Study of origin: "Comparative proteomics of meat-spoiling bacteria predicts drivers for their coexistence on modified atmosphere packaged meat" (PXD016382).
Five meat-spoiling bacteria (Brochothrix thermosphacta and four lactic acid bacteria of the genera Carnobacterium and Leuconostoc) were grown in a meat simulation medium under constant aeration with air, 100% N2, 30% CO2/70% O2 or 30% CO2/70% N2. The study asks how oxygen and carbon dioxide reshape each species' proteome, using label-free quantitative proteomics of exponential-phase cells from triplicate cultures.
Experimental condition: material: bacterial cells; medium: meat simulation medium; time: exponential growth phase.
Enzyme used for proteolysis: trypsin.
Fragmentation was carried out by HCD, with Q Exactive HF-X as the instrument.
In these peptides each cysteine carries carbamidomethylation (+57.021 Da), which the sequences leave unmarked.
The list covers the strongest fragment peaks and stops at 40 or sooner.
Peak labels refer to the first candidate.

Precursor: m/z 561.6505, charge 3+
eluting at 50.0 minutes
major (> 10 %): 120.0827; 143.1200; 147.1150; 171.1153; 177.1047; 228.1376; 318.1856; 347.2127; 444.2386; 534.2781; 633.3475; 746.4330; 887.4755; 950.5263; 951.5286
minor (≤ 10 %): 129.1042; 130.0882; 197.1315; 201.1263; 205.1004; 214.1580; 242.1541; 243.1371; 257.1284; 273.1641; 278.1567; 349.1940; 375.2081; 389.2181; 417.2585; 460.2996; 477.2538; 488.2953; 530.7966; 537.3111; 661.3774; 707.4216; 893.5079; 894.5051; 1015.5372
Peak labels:
y1 +K 147.12
y5 661.38
y7 +PE 887.48
y7²⁺ 444.24
y9 +GA 1015.54
b2 +QL 242.15
y1-H2O 129.10
y1-NH3 130.09
b5-H2O 537.31
b7-H2O 707.42
a2 214.16
Assignment: QLLEALGAPEHLYTK
Certainty: 90%
Chemical formula: C77H123N19O23 | Mass error: +15.3 ppm | Cleavages seen: 5 of 14 | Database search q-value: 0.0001 | Taxon: Brochothrix thermosphacta | Precursor neutral mass: 1681.930 Da